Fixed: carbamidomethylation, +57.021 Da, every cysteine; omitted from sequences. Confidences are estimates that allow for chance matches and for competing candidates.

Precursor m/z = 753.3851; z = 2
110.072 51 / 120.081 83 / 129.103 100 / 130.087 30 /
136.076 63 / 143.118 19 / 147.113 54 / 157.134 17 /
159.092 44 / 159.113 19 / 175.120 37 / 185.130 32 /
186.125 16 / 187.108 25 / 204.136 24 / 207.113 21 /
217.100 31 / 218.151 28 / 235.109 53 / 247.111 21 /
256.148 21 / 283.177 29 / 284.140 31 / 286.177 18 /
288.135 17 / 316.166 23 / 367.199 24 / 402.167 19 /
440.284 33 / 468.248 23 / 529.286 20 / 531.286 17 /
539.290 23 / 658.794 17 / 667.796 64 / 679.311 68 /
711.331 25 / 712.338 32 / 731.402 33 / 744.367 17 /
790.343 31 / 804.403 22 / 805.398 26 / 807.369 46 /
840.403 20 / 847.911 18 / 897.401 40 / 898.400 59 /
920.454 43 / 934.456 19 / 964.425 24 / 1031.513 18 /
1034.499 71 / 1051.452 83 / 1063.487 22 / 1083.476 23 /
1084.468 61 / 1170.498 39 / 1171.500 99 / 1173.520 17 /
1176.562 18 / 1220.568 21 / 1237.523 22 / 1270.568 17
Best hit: LATWNLQGCSVEK 90%
Elemental formula: C65H104N18O21S
Calculated mass: 1504.7344 Da
Precursor mass error: +14.1 ppm
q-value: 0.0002
Protein match: Endonuclease/exonuclease/phosphatase family domain-containing protein 1 (EEPD1, Q7L9B9)
Position in protein: 263-275
Organism: Homo sapiens
Measured neutral mass: 1504.756 Da
Residues whose order the peaks leave open: L1-A2, G8-E12
Peak identities:
129.103 → y1-18
130.087 → y1-17
147.113 → y1
157.134 → a2
159.092 → immonium W
185.130 → b2
286.177 → b3
679.311 → y6
744.367 → precursor-18^2
790.343 → y7-17
807.369 → y7
920.454 → y8
1034.499 → y9
1220.568 → y10
Likely also present: FSVSGEGEGDATYGK, 2+, precursor 752.34. Ions: y2 204.136, b2 235.109, y3 367.199, y4 468.248, y7 711.331, y9 897.401, y12 1170.498

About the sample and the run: The sample material stems from Homo sapiens. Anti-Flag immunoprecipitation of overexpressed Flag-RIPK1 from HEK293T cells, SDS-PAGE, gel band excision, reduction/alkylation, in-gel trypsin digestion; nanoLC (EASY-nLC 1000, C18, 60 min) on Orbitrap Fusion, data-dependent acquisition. Sample details: strain: HEK293T; material: cells; genotype: overexpression of Flag-tagged human RIPK1; treatment: anti-Flag pull-down of Flag-RIPK1; extract: anti-Flag immunoprecipitate, in-gel tryptic digest. The protease here was trypsin. Fragment spectra were generated by HCD and measured on Orbitrap Fusion.